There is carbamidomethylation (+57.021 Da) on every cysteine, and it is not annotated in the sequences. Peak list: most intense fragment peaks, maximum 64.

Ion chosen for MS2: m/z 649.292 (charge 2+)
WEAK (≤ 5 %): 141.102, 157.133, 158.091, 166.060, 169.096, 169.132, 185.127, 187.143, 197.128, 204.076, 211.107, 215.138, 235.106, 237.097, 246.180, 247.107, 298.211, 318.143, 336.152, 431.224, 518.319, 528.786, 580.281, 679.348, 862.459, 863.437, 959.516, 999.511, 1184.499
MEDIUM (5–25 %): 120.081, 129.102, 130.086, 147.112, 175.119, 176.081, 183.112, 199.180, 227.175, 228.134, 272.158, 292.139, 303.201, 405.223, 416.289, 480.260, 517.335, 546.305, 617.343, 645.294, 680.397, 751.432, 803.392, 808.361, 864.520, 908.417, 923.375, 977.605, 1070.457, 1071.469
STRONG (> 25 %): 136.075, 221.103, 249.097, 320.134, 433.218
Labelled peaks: y1 +R 175.119, y5 645.294, y6 +Y 808.361, y8 +FD 1070.457, y9 +N 1184.499, b2 +LN 228.134, y1-NH3 158.091, b2-NH3 211.107, imm(F) 120.081, imm(Y) 136.075
Shortlist:
* LNFDYSYGYR, 90%
Modifications: none
Chemical formula: C61H80N14O18
Bonds covered: 5 of 9
Organism: Mus musculus
Measured neutral mass: 1296.569 Da

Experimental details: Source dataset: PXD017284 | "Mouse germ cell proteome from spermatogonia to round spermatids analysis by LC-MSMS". organism=Mus musculus. Sample conditions: material: male germ cells; fraction: fraction 4. Proteolytic enzyme: trypsin. Spectra from Q Exactive HF, fragmentation method HCD.